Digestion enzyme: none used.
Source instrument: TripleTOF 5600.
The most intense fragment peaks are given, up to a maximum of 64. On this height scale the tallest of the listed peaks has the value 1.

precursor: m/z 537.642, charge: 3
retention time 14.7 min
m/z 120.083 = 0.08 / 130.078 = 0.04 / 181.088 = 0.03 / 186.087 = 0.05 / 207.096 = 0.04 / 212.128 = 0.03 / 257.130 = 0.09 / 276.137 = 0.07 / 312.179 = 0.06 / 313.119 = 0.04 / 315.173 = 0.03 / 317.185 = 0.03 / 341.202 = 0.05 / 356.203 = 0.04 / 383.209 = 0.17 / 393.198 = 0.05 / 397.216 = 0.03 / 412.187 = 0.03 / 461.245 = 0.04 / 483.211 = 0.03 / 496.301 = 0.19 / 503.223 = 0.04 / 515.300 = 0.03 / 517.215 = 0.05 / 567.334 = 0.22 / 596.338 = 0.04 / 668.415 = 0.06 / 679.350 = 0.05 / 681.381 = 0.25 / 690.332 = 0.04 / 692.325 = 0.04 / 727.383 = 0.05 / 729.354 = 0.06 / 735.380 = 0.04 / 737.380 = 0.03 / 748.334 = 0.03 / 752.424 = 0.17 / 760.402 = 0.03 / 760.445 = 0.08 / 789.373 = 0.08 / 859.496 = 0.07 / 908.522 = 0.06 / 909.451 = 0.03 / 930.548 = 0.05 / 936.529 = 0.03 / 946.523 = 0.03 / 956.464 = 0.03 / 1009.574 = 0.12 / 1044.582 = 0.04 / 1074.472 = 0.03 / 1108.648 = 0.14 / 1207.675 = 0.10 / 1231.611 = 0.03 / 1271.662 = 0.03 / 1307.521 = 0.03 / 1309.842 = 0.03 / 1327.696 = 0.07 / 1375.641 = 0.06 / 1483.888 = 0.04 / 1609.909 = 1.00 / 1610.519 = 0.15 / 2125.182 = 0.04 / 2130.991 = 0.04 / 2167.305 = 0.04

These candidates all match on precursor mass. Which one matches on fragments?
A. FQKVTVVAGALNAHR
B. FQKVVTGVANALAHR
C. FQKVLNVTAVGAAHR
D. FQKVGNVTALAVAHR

Answer: B

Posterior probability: 0.99
Fragment annotation:
681.381 y6
567.334 y5
496.301 y4
752.424 y7
383.209 y3
1207.675 y12
760.445 b7
120.083 imm. F
859.496 b8
276.137 b2
312.179 y2
908.522 y9
930.548 b9
1044.582 b10
735.380 y7-NH3